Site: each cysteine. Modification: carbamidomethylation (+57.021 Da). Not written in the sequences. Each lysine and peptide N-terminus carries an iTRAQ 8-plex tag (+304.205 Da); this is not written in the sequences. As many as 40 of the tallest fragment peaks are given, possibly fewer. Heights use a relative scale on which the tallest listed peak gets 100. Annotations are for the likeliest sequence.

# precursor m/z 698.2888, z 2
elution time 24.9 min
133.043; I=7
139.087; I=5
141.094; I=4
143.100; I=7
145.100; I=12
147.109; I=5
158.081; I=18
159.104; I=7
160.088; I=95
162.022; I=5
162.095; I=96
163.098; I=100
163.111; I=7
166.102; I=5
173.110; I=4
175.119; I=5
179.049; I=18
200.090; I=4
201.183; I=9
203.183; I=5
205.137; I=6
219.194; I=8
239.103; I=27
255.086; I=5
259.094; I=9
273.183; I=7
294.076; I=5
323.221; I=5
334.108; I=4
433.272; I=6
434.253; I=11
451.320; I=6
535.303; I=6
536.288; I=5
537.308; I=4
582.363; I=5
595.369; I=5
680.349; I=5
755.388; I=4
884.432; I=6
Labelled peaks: 179.049 -> y1 | 294.076 -> y2 | 434.253 -> b1 | 535.303 -> b2 | 755.388 -> b4 | 884.432 -> b5 | 133.043 -> imm(C(cam))
Potential peptides:
* ETYGEM(+15.99)ADC | 90%
Modifications: oxidation on M6; Molecular formula: C49[13C]7H86N13[15N]O23S2; Theoretical neutral mass: 1394.5637 Da; Explained intensity: 10%; Bond coverage: 6 of 8; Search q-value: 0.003; Stretches of unproven order: Y3-G4, M6-A7

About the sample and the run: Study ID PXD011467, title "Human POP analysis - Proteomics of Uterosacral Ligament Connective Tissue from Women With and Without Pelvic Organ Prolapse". The sample originates from Homo sapiens. The sample: material: uterosacral ligament connective tissue. Proteolysis was carried out with trypsin. The measurements were made on Q Exactive.